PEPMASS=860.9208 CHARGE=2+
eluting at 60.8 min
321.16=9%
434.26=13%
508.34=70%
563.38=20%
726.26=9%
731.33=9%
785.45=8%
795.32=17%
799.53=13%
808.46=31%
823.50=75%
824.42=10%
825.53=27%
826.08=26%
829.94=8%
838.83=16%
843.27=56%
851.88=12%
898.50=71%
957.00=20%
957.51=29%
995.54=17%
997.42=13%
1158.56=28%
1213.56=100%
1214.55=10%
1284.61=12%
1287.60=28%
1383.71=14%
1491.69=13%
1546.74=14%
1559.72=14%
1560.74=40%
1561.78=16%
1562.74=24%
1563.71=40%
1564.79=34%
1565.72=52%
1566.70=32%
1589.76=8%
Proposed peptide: (+304.21)-EEYGDVTDAVYR
Reliability: high
Could also be: none
Mass error: -0.3 ppm; Intensity explained: 50%; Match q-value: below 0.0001; Source protein: Uncharacterized protein (KY5_3556c, A0A291QAU2); Location: 40-51; Taxon: Streptomyces formicae
Assignments: 508.34 [y4+]; 823.50 [y7+]; 995.54 [y9+]; 1158.56 [y10+]; 1287.60 [y11+]; 434.26 [b1+]; 563.38 [b2+]; 726.26 [b3+]; 898.50 [b5+]; 997.42 [b6+]; 1213.56 [b8+]; 1284.61 [b9+]; 1383.71 [b10+]; 1546.74 [b11+]; 321.16 [y2-NH3+]; 851.88 [parent-H2O++]; 824.42 [y7+ 13C]; 1214.55 [b8+ 13C]

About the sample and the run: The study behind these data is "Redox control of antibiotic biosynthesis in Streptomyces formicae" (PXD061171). Sample: Streptomyces formicae. Experimental condition: material: whole-cell biomass; medium: SFM agar; time: 5 days growth. The digesting enzyme was trypsin. The mass spectrometer used was Orbitrap Eclipse, with CID as the fragmentation method. Expect fragment mass errors of up to 0.5 m/z.